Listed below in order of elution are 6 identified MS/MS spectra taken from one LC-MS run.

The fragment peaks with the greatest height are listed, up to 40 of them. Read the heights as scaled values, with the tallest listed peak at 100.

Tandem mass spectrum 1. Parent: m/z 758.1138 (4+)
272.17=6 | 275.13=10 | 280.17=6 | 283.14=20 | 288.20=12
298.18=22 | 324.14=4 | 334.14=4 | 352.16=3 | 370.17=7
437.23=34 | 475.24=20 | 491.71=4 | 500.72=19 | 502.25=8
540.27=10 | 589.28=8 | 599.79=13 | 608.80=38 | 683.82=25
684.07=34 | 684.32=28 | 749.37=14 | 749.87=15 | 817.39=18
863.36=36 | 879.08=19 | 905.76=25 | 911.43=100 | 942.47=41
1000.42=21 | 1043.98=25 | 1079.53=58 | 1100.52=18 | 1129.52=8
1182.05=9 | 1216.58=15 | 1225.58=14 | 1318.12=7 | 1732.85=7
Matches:
  SPIPGQSYLGTERPSSVSSVHSEGDYHR [0.90]
Monoisotopic mass: 3028.4275 Da
Bond coverage: 9 of 27
From protein: Nuclear receptor corepressor 1 (Ncor1, Q60974)
Order taken from the database: S1-I3, G5-Q6, G10-V20, S22-D25, Y26-R28
Matched peaks:
* 280.17 = b3-H2O
* 283.14 = int PGQ
* 298.18 = b3
* 370.17 = int PGQS
* 475.24 = y3
* 491.71 = y8-H2O²⁺
* 500.72 = y8²⁺
* 683.82 = y25⁴⁺
* 684.07 = y25⁴⁺+i
* 684.32 = y25⁴⁺+2i
* 863.36 = y7
* 879.08 = y24³⁺
* 911.43 = y25³⁺
* 1000.42 = y8
* 1043.98 = y19²⁺
* 1100.52 = y20²⁺
* 1182.05 = y21²⁺
* 1225.58 = y22²⁺
* 1318.12 = y24²⁺

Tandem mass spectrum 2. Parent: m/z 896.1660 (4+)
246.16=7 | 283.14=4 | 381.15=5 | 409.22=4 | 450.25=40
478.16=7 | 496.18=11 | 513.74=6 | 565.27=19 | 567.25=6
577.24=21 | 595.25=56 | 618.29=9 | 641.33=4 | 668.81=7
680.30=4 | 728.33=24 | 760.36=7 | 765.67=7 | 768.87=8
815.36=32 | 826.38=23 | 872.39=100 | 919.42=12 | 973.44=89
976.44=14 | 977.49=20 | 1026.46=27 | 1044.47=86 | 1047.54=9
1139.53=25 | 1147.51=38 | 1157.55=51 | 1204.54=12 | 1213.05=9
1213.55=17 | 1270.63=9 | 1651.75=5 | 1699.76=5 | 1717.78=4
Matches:
  EGGHDVPSNKDVTSLDWNSDGTLLATGSYDGFAR [0.99]
Monoisotopic mass: 3580.6342 Da
Bond coverage: 19 of 33
From protein: F-box-like/WD repeat-containing protein TBL1X (Tbl1x, Q9QXE7)
Order taken from the database: E1-H4, P7-V12, S14-L15, D20-L23, G31-F32, A33-R34
Matched peaks:
* 246.16 = y2
* 283.14 = y5²⁺
* 381.15 = b4
* 450.25 = y4
* 496.18 = b5
* 513.74 = y10-H2O²⁺
* 565.27 = y5
* 567.25 = a6
* 577.24 = b6-H2O
* 595.25 = b6
* 618.29 = b12²⁺
* 641.33 = int PSNKDV
* 668.81 = b13²⁺
* 680.30 = b19³⁺
* 728.33 = y6
* 760.36 = b15-NH3²⁺
* 768.87 = b15²⁺
* 815.36 = y7
* 826.38 = b16²⁺
* 872.39 = y8
* 919.42 = b17²⁺
* 973.44 = y9
* 976.44 = b18²⁺
* 1026.46 = y10-H2O
* 1044.47 = y10
* 1147.51 = b22-H2O²⁺
* 1157.55 = y11
* 1204.54 = b23-NH3²⁺
* 1213.05 = b23²⁺
* 1213.55 = b23²⁺+i
* 1651.75 = b16

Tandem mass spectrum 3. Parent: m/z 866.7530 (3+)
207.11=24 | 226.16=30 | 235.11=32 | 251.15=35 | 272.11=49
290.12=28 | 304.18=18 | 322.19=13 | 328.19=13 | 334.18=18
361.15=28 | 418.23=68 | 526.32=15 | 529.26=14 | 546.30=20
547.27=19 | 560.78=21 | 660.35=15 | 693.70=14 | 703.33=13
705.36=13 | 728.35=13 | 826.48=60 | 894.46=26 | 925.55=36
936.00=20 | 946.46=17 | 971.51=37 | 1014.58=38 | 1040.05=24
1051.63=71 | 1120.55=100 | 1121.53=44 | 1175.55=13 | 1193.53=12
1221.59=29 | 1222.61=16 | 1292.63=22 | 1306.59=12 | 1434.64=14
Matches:
  GTMAPSFSSAAGQLATPESFIEPSSK [0.90]
Monoisotopic mass: 2597.2319 Da
Bond coverage: 10 of 25
From protein: mRNA-decapping enzyme 1A (Dcp1a, Q91YD3)
Order taken from the database: G1-M3, P5-Q13, P17-E18, S19-F20, P23-K26
Matched peaks:
* 272.11 = b3-H2O
* 290.12 = b3
* 361.15 = b4
* 418.23 = y4
* 529.26 = y5-H2O
* 547.27 = y5
* 560.78 = y10²⁺
* 660.35 = y6
* 703.33 = int PESFIE
* 894.46 = y8
* 1120.55 = y10
* 1193.53 = b13
* 1221.59 = y11
* 1292.63 = y12
Likely interfering peptide: SFVWHALDYADELPKPEQLAIR, 3+, precursor 866.78. Ions: b2 235.11, b3 334.18, b6 728.35, y7 826.48, y9 1051.63, b12 1434.64

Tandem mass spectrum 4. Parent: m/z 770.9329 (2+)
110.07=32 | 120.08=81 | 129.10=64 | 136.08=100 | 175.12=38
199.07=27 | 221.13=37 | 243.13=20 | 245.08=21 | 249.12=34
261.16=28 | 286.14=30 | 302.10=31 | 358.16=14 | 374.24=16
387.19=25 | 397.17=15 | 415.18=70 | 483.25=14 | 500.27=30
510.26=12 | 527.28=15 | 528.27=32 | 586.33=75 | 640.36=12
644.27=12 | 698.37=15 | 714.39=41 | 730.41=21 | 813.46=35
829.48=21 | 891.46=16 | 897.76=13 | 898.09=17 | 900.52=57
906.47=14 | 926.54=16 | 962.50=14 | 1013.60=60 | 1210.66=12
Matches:
  IGDEIIAVNELLNK [0.99]
Monoisotopic mass: 1539.8508 Da
Bond coverage: 9 of 13
From protein: SKA complex subunit 1 (Ska1, Q9CPV1)
Order taken from the database: G2-D3, N9-L11, N13-K14
Matched peaks:
* 129.10 = y1-H2O
* 261.16 = y2
* 286.14 = b3
* 302.10 = int GDE
* 358.16 = int DEI
* 374.24 = y3
* 387.19 = a4
* 397.17 = b4-H2O
* 415.18 = b4
* 500.27 = a5
* 510.26 = b5-H2O
* 528.27 = b5
* 714.39 = y13²⁺
* 730.41 = y6
* 829.48 = y7
* 900.52 = y8
* 1013.60 = y9

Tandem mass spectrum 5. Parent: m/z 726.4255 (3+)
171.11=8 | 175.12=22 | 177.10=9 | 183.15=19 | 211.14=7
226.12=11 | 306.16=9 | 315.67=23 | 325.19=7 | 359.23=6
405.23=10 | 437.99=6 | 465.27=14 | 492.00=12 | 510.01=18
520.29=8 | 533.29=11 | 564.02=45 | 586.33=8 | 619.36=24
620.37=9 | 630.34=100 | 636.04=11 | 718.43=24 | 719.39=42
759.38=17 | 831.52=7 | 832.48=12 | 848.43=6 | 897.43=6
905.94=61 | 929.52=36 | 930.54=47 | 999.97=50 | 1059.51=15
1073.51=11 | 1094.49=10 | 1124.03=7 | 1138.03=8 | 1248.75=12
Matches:
  GLFPGVRPLPITPIGMTAAIR [0.90]
Monoisotopic mass: 2176.2555 Da
Bond coverage: 6 of 20
From protein: Forkhead box protein N3 (Foxn3, Q499D0)
Order taken from the database: G1-L2, P4-T12, G15-I20
Matched peaks:
* 171.11 = b2
* 175.12 = y1
* 465.27 = y9²⁺
* 719.39 = y7
* 832.48 = y8
* 929.52 = y9
* 930.54 = y18²⁺
* 1248.75 = b12

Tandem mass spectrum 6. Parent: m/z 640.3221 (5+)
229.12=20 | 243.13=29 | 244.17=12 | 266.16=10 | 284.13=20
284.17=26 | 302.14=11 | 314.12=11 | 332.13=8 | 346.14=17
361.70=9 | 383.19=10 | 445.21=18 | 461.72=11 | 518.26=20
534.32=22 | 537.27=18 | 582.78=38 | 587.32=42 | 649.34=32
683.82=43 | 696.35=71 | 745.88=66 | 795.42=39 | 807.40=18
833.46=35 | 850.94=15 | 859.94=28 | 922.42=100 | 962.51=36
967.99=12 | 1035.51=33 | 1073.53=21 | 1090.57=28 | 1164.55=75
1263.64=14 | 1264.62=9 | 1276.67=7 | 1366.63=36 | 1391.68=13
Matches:
  SLRTEYGDLEVCIEVVDSVQEAIDHIHK [0.99]
Monoisotopic mass: 3196.5710 Da
Bond coverage: 18 of 27
From protein: Delta-1-pyrroline-5-carboxylate synthase (Aldh18a1, Q9Z110)
Order taken from the database: S1-E5, Y6-G7, S18-V19, A22-I23, H25-I26, H27-K28
Matched peaks:
* 229.12 = int DL
* 243.13 = int LE
* 266.16 = y2-H2O
* 284.13 = int VDS-H2O
* 284.17 = y2
* 302.14 = int VDS
* 314.12 = int EVC-H2O
* 332.13 = int EVC
* 346.14 = int CIE
* 445.21 = int LEVC
* 461.72 = b8²⁺
* 518.26 = b9²⁺
* 534.32 = y4
* 537.27 = y9-NH3²⁺
* 582.78 = b10²⁺
* 587.32 = b5
* 649.34 = y5
* 683.82 = b12²⁺
* 696.35 = y12²⁺
* 745.88 = y13²⁺
* 795.42 = y14²⁺
* 807.40 = b7
* 833.46 = y7
* 850.94 = y15-H2O²⁺
* 859.94 = y15²⁺
* 922.42 = b8
* 962.51 = y8
* 967.99 = y17²⁺
* 1035.51 = b9
* 1073.53 = y9-NH3
* 1090.57 = y9
* 1164.55 = b10
* 1263.64 = b11
* 1276.67 = y11
* 1366.63 = b12
* 1391.68 = y12

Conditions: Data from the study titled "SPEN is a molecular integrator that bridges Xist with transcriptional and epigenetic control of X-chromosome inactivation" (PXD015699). Material from Mus musculus was analysed. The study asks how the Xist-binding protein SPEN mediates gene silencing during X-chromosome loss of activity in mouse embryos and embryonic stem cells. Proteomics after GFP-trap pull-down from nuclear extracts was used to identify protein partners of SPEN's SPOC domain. Conditions of this sample: material: nuclear extract; extract: GFP-trap immunoprecipitate. Digested with trypsin. Instrument: Q Exactive HF-X, HCD.